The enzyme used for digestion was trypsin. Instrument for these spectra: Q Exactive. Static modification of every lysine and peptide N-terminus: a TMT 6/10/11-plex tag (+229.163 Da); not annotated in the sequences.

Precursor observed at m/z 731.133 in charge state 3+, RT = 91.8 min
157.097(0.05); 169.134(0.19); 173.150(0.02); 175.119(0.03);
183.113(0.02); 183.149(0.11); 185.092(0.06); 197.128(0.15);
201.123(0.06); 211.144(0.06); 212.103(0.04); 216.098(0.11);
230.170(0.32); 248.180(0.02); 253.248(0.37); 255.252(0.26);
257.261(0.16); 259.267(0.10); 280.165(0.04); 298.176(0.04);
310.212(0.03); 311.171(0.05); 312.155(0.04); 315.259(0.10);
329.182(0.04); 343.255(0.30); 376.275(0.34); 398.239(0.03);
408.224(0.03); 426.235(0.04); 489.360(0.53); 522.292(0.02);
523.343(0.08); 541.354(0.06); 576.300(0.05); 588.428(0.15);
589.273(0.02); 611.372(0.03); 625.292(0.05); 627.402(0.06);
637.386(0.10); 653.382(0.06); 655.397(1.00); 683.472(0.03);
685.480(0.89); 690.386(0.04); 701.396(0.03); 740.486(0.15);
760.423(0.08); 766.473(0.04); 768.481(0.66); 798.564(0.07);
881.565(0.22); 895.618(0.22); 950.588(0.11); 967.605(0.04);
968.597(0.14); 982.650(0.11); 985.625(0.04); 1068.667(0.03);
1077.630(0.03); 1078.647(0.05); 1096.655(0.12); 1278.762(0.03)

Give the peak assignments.
mz,ion
376.275,y1 +K
489.360,y2 +L
588.428,y3 +V
685.480,y4 +P
798.564,y5 +L
895.618,y6 +P
982.650,y7 +S
343.255,b1 +L
541.354,b3 +PT
655.397,b4 +N
768.481,b5 +I
881.565,b6 +L
968.597,b7 +S
1096.655,b8 +Q
523.343,b3-H2O
637.386,b4-H2O
950.588,b7-H2O
1078.647,b8-H2O
1278.762,b10-H2O
315.259,a1
627.402,a4
740.486,a5
1068.667,a8
157.097,int. SP-CO
169.134,int. PV-CO
183.113,int. LS-H2O
183.149,int. PL-CO
185.092,int. SP
197.128,int. PV
201.123,int. LS
211.144,int. PL
216.098,int. TN
280.165,int. ISP-H2O
298.176,int. ISP
310.212,int. LPV
311.171,int. TNI-H2O
329.182,int. TNI
426.235,int. PTNI
230.170,cleaved tag

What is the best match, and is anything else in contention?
{"LPTNILSQISPLPVLK": 0.99}

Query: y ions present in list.
y1, y2, y3, y4, y5, y6 and y7.

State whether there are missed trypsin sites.
No, none.